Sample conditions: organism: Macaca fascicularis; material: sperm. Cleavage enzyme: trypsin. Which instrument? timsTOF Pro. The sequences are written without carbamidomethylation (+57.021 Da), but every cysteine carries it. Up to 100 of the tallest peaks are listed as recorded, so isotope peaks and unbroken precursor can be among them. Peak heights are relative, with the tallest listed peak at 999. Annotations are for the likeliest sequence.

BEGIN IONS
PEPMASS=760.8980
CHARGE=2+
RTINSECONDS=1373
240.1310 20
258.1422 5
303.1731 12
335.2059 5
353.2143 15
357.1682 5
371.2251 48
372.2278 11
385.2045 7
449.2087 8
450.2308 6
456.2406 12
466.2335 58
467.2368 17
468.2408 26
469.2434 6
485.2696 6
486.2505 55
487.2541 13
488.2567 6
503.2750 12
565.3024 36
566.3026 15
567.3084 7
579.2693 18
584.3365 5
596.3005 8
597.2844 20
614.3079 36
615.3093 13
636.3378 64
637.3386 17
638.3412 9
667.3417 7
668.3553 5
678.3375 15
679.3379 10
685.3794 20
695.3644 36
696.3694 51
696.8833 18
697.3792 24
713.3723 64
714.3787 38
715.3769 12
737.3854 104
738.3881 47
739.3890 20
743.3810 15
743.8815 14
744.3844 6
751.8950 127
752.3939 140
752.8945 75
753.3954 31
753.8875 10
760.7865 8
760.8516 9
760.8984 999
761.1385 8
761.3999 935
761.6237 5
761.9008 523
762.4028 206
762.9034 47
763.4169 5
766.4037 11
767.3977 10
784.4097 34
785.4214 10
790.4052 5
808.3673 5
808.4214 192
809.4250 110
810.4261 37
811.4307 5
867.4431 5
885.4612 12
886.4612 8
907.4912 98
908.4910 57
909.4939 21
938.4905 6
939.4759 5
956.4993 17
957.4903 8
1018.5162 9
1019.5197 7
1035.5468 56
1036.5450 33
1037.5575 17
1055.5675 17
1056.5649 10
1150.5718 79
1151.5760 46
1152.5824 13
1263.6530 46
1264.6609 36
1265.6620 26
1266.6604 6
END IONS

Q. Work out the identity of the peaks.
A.
| m/z | ion |
|---|---|
| 303.17 | y2 |
| 466.23 | y3 |
| 565.30 | y4 |
| 636.34 | y5 |
| 737.39 | y6 |
| 808.42 | y7 |
| 907.49 | y8 |
| 1035.55 | y9 |
| 1150.57 | y10 |
| 1263.65 | y11 |
| 258.14 | b2 |
| 371.23 | b3 |
| 486.25 | b4 |
| 614.31 | b5 |
| 713.37 | b6 |
| 784.41 | b7 |
| 885.46 | b8 |
| 956.50 | b9 |
| 1055.57 | b10 |
| 449.21 | y3-NH3 |
| 790.41 | y7-H2O |
| 1018.52 | y9-NH3 |
| 240.13 | b2-H2O |
| 353.21 | b3-H2O |
| 468.24 | b4-H2O |
| 596.30 | b5-H2O |
| 597.28 | b5-NH3 |
| 695.36 | b6-H2O |
| 766.40 | b7-H2O |
| 867.44 | b8-H2O |
| 938.49 | b9-H2O |
| 939.48 | b9-NH3 |
| 685.38 | a6 |
| 751.90 | parent-H2O^2 |
| 760.90 | parent^2 |
| 456.24 | int LDQV |
| 485.27 | int KLDQ |
| 372.23 | b3 iso1 |
| 467.24 | y3 iso1 |
| 469.24 | b4-H2O iso1 |
| 487.25 | b4 iso1 |
| 488.26 | b4 iso2 |
| 566.30 | y4 iso1 |
| 567.31 | y4 iso2 |
| 615.31 | b5 iso1 |
| 637.34 | y5 iso1 |
| 638.34 | y5 iso2 |
| 714.38 | b6 iso1 |
| 715.38 | b6 iso2 |
| 738.39 | y6 iso1 |
| 739.39 | y6 iso2 |
| 752.39 | parent-H2O^2 iso1 |
| 752.89 | parent-H2O^2 iso2 |
| 753.40 | parent-H2O^2 iso3 |
| 761.40 | parent^2 iso1 |
| 761.90 | parent^2 iso2 |
| 762.40 | parent^2 iso3 |
| 809.43 | y7 iso1 |
| 810.43 | y7 iso2 |
| 811.43 | y7 iso3 |
| 886.46 | b8 iso1 |
| 908.49 | y8 iso1 |
| 909.49 | y8 iso2 |
| 1019.52 | y9-NH3 iso1 |
| 1036.55 | y9 iso1 |
| 1037.56 | y9 iso2 |
| 1056.56 | b10 iso1 |
| 1151.58 | y10 iso1 |
| 1152.58 | y10 iso2 |
| 1264.66 | y11 iso1 |
| 1265.66 | y11 iso2 |
| 1266.66 | y11 iso3 |

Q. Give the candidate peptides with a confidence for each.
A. EKLDQVATAVYQR
How sure: secure, 99%